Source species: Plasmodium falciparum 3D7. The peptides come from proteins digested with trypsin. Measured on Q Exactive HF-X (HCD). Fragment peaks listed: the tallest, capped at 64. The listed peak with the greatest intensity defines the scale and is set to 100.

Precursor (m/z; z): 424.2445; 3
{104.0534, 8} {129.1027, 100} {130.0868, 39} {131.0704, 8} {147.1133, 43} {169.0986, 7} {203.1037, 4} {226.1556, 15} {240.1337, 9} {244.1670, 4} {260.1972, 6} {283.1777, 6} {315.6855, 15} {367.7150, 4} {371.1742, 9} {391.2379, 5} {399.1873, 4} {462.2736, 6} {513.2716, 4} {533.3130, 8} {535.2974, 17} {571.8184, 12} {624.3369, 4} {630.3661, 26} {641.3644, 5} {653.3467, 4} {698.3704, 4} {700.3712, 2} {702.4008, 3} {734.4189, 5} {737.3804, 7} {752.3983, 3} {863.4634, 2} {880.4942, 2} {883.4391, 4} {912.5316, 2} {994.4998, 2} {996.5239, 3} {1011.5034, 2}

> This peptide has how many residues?
The peptide has 12 residues.

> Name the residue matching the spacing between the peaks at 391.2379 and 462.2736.
A gap of 71.0357 fits alanine (A), residue mass 71.0371.

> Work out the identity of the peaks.
147.1133 [y1 +K], 260.1972 [y2 +I], 391.2379 [y3 +M], 462.2736 [y4 +A], 533.3130 [y5 +A], 630.3661 [y6 +P], 315.6855 [y6++], 912.5316 [y9 +GPK], 571.8184 [y11++ +TE], 513.2716 [b5], 641.3644 [b6 +K], 880.4942 [b9 +PAA], 129.1027 [y1-H2O], 130.0868 [y1-NH3], 399.1873 [b4-NH3], 624.3369 [b6-NH3], 863.4634 [b9-NH3], 994.4998 [b10-NH3], 169.0986 [PA internal], 226.1556 [PK internal], 240.1337 [PAA internal], 283.1777 [GPK internal], 371.1742 [PAAM internal], 104.0534 [immonium M]

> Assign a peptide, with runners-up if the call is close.
KTEGPKPAAMIK (99%)

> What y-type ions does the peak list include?
y1, y2, y3, y4, y5, y6, y9 and y11.

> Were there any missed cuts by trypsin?
1, namely after K1.

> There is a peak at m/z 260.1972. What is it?
Assignment for m/z 260.1972: y2, i.e. the last 2 residues (IK), charge 1+.